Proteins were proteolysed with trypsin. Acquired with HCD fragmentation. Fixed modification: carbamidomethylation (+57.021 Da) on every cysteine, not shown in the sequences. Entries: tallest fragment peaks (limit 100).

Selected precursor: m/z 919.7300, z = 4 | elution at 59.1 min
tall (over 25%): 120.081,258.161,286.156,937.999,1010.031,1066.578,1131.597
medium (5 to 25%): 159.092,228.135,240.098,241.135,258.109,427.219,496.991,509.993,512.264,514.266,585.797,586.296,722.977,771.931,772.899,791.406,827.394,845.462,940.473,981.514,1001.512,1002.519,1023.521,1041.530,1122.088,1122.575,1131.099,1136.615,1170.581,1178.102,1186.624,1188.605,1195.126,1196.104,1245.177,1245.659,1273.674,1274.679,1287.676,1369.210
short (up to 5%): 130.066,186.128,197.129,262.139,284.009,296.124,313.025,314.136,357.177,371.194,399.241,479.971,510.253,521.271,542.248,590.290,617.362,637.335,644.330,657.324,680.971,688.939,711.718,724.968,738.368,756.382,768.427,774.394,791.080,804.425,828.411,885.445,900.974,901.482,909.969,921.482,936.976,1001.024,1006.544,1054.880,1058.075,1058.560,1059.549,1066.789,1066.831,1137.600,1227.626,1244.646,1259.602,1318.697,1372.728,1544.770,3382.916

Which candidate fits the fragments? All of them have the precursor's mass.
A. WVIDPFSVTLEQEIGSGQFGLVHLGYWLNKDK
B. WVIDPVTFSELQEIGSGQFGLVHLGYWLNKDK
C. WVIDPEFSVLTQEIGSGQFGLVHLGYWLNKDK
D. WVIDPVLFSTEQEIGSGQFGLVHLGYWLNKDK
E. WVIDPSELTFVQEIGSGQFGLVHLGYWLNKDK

E.

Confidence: 98%
Marked peaks: Imm-F (120.08), Imm-W (159.09), internal VQ (228.14), internal QE-H2O (240.10), internal QE (258.11), a2 (258.16), y2 (262.14), b2 (286.16), internal PSE-H2O (296.12), internal PSE (314.14), internal VQE (357.18), internal QEI (371.19), b3 (399.24), internal PSEL (427.22), y8++ (512.26), b4 (514.27), y5 (617.36), y10++ (637.34), y13++ (771.93), b7 (827.39), y14++ (845.46), y15-NH3++ (900.97), y15-NH3++ 13C (901.48), y16++ (938.00), b8 (940.47), y17++ (981.51), y18-H2O++ (1001.02), y18-NH3++ (1001.51), y18++ (1010.03), y8 (1023.52), b9 (1041.53), y28+++ (1054.88), y19-NH3++ (1058.08), y19++ (1066.58), y20-H2O++ (1122.09), y20-NH3++ (1122.58), y20++ (1131.10), y20++ 13C (1131.60), y9 (1136.62), b10-H2O (1170.58), y21-NH3++ (1186.62), b10 (1188.61), y21++ (1195.13), y22++ (1244.65), y10 (1273.67), y10 13C (1274.68), b11 (1287.68), b24-NH3++ (1318.70), y11 (1372.73), b13 (1544.77)